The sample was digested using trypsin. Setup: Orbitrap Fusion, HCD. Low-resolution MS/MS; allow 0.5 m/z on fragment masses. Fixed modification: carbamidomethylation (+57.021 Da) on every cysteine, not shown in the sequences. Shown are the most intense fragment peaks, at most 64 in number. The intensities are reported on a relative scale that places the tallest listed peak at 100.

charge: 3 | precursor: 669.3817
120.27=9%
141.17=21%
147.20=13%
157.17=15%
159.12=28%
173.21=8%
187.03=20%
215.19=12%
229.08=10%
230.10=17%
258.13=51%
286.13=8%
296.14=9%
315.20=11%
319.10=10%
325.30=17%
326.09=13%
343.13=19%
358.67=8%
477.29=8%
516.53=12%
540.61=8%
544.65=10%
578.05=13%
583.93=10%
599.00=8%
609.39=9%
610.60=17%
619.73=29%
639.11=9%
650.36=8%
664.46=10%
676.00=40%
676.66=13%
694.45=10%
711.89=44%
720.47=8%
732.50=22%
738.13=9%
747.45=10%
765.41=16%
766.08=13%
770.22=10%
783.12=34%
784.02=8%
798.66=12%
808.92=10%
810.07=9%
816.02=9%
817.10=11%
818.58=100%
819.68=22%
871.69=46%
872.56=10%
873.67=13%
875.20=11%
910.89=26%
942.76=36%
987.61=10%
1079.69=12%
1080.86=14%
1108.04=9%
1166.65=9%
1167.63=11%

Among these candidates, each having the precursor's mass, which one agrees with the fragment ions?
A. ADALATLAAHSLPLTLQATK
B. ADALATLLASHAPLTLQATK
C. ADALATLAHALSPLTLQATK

B fits best.

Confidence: 0.99
Fragment ions:
* 147.20 = y1
* 159.12 = a2
* 187.03 = b2
* 230.10 = a3 or y2-H2O
* 258.13 = b3
* 319.10 = y3
* 540.61 = y10²⁺
* 583.93 = y11²⁺ or y17³⁺
* 619.73 = y12²⁺
* 676.00 = y13²⁺
* 732.50 = y14²⁺
* 783.12 = y15²⁺
* 818.58 = y16²⁺
* 871.69 = y8
* 872.56 = y8 iso1
* 875.20 = y17²⁺
* 910.89 = y18²⁺
* 942.76 = y9
* 1079.69 = y10
* 1166.65 = y11